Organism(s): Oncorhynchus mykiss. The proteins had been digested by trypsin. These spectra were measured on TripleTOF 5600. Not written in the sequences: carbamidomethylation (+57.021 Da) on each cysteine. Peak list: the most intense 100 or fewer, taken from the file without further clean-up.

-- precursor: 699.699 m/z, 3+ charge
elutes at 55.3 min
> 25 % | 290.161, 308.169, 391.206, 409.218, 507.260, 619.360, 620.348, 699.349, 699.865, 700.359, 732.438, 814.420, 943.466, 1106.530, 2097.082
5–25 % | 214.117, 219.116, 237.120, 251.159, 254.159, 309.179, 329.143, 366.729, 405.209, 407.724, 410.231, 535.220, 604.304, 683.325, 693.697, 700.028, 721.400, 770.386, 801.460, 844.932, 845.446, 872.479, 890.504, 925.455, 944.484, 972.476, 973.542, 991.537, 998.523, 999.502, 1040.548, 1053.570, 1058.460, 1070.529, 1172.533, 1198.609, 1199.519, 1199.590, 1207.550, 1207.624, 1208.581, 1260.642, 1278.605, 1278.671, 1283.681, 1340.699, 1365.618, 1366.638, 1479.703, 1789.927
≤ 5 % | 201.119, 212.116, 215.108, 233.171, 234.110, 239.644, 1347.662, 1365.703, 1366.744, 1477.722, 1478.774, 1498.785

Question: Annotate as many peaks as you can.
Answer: 619.360 b6, 1106.530 y9, 943.466 y8, 620.348 y5, 2097.082 precursor, 507.260 y4, 732.438 b7, 814.420 y7, 409.218 b4, 290.161 b3-H2O, 391.206 b4-H2O, 308.169 b3, 1278.605 y11, 890.504 b9, 683.325 y12^2, 410.231 b8^2, 604.304 y10^2, 801.460 b8-H2O, 844.932 y15^2, 1789.927 y16, 973.542 b10-H2O, 693.697 precursor-H2O^3, 925.455 y8-H2O, 991.537 b10, 366.729 b7^2, 1340.699 b13, 1283.681 b12, 1347.662 y12-H2O, 1477.722 b14

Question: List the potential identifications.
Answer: HGITPLLSATYEGHLTCVK
Conf.: secure

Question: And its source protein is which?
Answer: Uncharacterized protein (GSONMT00006380001, A0A060YLI8), residues 66 to 84 (not unique: other genes encoding it, 2).